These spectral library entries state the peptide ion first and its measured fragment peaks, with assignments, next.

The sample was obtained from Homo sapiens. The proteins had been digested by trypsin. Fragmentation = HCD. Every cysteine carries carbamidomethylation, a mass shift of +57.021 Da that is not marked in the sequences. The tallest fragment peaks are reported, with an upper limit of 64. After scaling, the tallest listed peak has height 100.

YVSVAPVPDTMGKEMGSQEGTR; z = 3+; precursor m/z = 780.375
136.076 45 <immonium Y> / 159.114 6 <int. VS-CO> / 169.098 4 <int. AP> / 169.133 9 <int. PV-CO> /
175.120 3 <y1> / 187.108 11 <int. VS> / 197.130 7 <int. PV> / 235.108 5 /
235.144 68 <a2> / 258.145 9 <int. KE> / 263.140 27 <b2> / 268.165 10 <int. VAP> /
314.138 6 <int. PDT> / 332.161 19 <b3-H2O> / 333.193 2 <y3> / 350.171 11 <b3> /
357.213 2 <int. VSVA> / 393.215 4 / 403.192 9 / 403.245 2 /
409.212 2 <int. PVPD> / 421.209 6 / 431.228 9 <b4-H2O> / 454.268 2 /
457.246 2 / 475.257 2 / 492.281 2 <a5> / 502.268 4 <b5-H2O> /
520.281 2 <b5> / 541.912 2 / 590.282 2 <y5> / 630.289 2 <int. PDTMGK> /
643.310 6 / 655.787 2 <y12++> / 706.317 9 <y13++> / 734.346 11 <y7> /
759.342 2 / 764.339 2 / 768.352 2 / 803.358 5 <y15-H2O++> /
803.859 6 <y15-NH3++> / 812.359 100 <y15++> / 839.395 5 / 861.899 5 <y16++> /
862.399 6 <y16++ M+1> / 865.384 9 <y8> / 901.413 2 <y17-H2O++> / 910.420 58 <y17++> /
938.461 2 / 945.938 40 <y18++> / 994.427 13 <y9> / 995.450 6 <b19-NH3++> /
995.977 6 / 1038.993 34 <y20++> / 1056.957 2 / 1122.533 2 <y10> /
1179.541 13 <y11> / 1285.612 5 / 1310.597 2 <y12> / 1311.559 2 /
1411.641 4 <y13> / 1623.714 19 <y15> / 1626.706 2 / 1820.866 2
Chance of being right: 99%

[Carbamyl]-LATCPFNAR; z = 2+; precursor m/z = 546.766
147.112 2 / 157.097 28 <b1> / 157.133 2 / 158.091 2 <y1-NH3> /
175.119 12 <y1> / 177.101 12 / 185.128 3 / 197.128 2 /
202.082 2 / 204.044 2 / 217.131 2 <int. PF-CO> / 221.127 2 /
228.133 14 <b2> / 234.089 2 <int. TC-CO> / 244.164 3 / 245.127 2 <int. PF> /
246.156 3 <y2> / 249.122 2 / 262.085 8 <int. TC> / 267.517 2 /
268.165 3 / 302.662 8 <y5++> / 311.169 12 <b3-H2O> / 315.110 3 /
329.182 3 <b3> / 343.171 2 <y3-NH3> / 359.170 3 <int. PFN> / 360.199 2 <y3> /
382.678 3 <y6++> / 391.233 11 / 450.238 2 / 451.263 3 /
459.714 9 <y8-H2O++> / 494.759 2 / 504.316 15 / 507.263 3 <y4> /
516.257 7 / 522.313 2 / 525.312 2 / 525.809 3 /
556.558 5 / 556.647 3 / 564.350 3 / 576.289 2 /
587.291 2 <y5-NH3> / 604.318 100 <y5> / 661.359 2 / 679.314 6 /
718.434 9 / 741.461 7 / 747.320 3 <y6-NH3> / 764.346 33 <y6> /
765.803 2 / 775.463 2 / 790.413 3 / 792.405 2 /
793.472 6 / 808.431 3 / 840.959 2 / 841.465 3 /
865.394 29 <y7> / 887.476 6 / 891.499 9 / 936.434 21 <y8>
Chance of being right: 99%

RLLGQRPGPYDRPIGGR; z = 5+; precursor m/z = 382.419
104.053 8 / 110.072 7 / 112.087 10 <immonium R-NH3> / 113.072 5 /
115.087 7 / 120.081 10 / 121.602 3 / 127.087 4 <b2-NH3++> /
129.102 22 / 130.086 7 / 136.076 20 <immonium Y> / 147.113 13 /
155.081 5 <int. PG> / 157.108 16 <y1-H2O> / 158.093 5 <y1-NH3> / 173.129 5 /
175.119 10 <y1> / 183.149 8 <int. PI-CO> / 186.124 4 / 211.143 4 <int. PI> /
225.172 4 / 242.198 28 <a2> / 244.165 8 / 251.102 4 /
255.109 4 / 258.133 4 / 260.196 10 / 267.139 7 /
270.192 69 <b2> / 272.133 4 <y3-NH3> / 288.203 5 / 289.161 8 <y3> /
291.141 4 / 301.187 12 / 328.203 26 <y6++> / 342.190 5 <int. GQR> /
344.185 6 <y9+++> / 355.279 4 <a3> / 362.732 14 <b6++> / 385.717 34 <y7++> /
398.206 4 / 414.270 6 / 417.248 6 / 423.260 13 /
425.772 14 / 431.260 5 <b8-NH3++> / 438.273 8 / 439.769 83 <b8++> /
447.577 9 <y12+++> / 467.249 46 <y8++> / 478.230 6 / 484.589 5 /
490.264 18 <y13+++> / 496.263 4 / 499.299 21 <y5> / 503.596 12 /
509.271 100 <y14+++> / 514.258 4 / 515.773 8 <y9++> / 532.273 6 /
544.285 5 <y10++> / 547.305 4 / 577.304 3 / 592.811 18 <y11++>
Chance of being right: 99%